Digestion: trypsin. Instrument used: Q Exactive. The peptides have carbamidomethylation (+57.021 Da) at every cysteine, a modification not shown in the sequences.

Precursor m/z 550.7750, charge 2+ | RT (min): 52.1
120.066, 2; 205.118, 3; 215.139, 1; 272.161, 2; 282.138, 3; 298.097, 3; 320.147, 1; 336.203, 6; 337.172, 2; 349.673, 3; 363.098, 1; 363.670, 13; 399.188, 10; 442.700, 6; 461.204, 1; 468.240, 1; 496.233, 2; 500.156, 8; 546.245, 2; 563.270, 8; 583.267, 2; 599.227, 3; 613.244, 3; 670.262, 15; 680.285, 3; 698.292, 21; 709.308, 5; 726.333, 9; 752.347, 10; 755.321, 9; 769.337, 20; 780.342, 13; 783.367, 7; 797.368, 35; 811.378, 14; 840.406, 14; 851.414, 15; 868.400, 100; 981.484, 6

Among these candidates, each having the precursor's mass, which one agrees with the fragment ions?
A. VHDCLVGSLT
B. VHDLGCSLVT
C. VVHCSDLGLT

C.

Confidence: very high
Assignments:
ion	m/z
b8+	868.400
b6+	698.292
a8+	840.406
b7+	811.378
int(HCSD)	500.156
b9+	981.484
b3+	336.203
y8-H2O++	442.700
b6-H2O+	680.285
int(HC)	298.097
y3-H2O+	272.161
b4+	496.233
b5+	583.267
y1+	120.066
y2-H2O+	215.139
a4+	468.240
int(CSD)	363.098